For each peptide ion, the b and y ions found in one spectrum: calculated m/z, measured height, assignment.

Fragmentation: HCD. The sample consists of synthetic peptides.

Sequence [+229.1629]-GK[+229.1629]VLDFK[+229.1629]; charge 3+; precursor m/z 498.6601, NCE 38
287.192[3] b1,
322.728[13] b2 2+,
372.263[14] b3 2+,
376.276[15] y1,
428.805[13] b4 2+,
486.318[100] b5 2+,
523.344[63] y2,
559.852[6] b6 2+,
604.394[4] y6 2+,
638.371[17] y3,
644.450[2] b2,
743.518[3] b3,
751.455[13] y4,
850.524[6] y5,
856.602[1] b4,
971.629[6] b5

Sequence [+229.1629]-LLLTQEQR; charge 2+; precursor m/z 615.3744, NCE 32
175.119[36] y1,
303.178[100] y2,
343.254[50] b1,
432.220[2] y3,
456.338[45] b2,
560.279[3] y4,
569.422[46] b3,
661.326[20] y5,
670.470[27] b4,
774.410[33] y6,
798.529[27] b5,
887.495[60] y7,
927.571[74] b6,
1055.630[19] b7

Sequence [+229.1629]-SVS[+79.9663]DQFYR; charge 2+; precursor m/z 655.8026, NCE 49
175.119[100] y1,
317.202[56] b1,
338.182[20] y2,
416.271[19] b2,
485.251[5] y3,
613.309[55] y4

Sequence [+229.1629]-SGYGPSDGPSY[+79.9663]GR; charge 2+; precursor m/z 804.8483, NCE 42
175.119[19] y1,
232.140[8] y2,
317.202[20] b1,
374.224[25] b2,
475.170[3] y3,
537.287[26] b3,
562.202[2] y4,
594.308[29] b4,
659.255[11] y5,
691.361[2] b5,
716.276[100] y6,
778.393[6] b6,
831.303[4] y7,
893.420[39] b7,
918.335[3] y8,
950.442[11] b8,
1015.388[4] y9,
1072.410[5] y10,
1292.494[2] y12

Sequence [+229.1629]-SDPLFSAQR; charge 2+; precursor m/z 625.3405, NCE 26
175.119[14] y1,
303.178[1] y2,
317.202[5] b1,
374.215[1] y3,
432.229[100] b2,
461.247[3] y4,
529.282[2] b3,
608.315[2] y5,
642.366[8] b4,
789.434[9] b5,
818.452[91] y7,
876.466[5] b6,
933.479[4] y8,
947.504[6] b7,
1075.562[8] b8

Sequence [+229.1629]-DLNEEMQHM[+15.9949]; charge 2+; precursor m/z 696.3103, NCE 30
166.053[16] y1,
303.112[67] y2,
345.197[18] b1,
431.171[5] y3,
458.281[8] b2,
562.211[4] y4,
572.324[14] b3,
613.787[50] b8 2+,
701.367[30] b4,
830.409[80] b5,
961.450[58] b6,
1047.423[3] y8,
1089.508[100] b7

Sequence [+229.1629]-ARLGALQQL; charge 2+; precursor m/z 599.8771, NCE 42
132.102[19] y1,
260.160[8] y2,
301.207[9] b1,
314.211[9] b4 2+,
349.729[25] b5 2+,
388.219[3] y3,
406.271[32] b6 2+,
457.308[11] b2,
470.301[100] b7 2+,
534.330[29] b8 2+,
627.414[12] b4,
698.451[32] b5,
742.446[4] y7,
811.535[39] b6,
939.594[37] b7

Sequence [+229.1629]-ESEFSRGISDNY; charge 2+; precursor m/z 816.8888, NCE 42
182.081[3] y1,
296.124[6] y2,
359.213[43] b1,
446.245[25] b2,
483.248[14] b6 2+,
511.759[4] b7 2+,
575.287[100] b3,
611.267[2] y5,
611.817[6] b9 2+,
669.330[26] b10 2+,
722.356[57] b4,
726.352[5] b11 2+,
809.388[31] b5,
824.390[6] y7,
911.422[3] y8,
1058.490[10] y9,
1274.565[9] y11

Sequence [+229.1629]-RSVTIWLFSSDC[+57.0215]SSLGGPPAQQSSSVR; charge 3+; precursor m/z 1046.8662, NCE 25
528.775[100] y10 2+,
761.417[50] b11 2+,
985.006[100] b15 2+,
1013.517[50] b16 2+,
1056.543[50] y10,
1170.586[100] y12

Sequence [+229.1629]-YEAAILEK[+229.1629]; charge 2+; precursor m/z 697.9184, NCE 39
366.247[4] y4 2+,
376.276[100] y1,
393.234[61] b1,
505.318[49] y2,
522.276[75] b2,
593.313[53] b3,
618.402[54] y3,
664.350[89] b4,
731.486[22] y4,
777.434[54] b5,
802.524[18] y5,
873.561[21] y6,
890.518[22] b6,
1002.603[16] y7,
1019.561[14] b7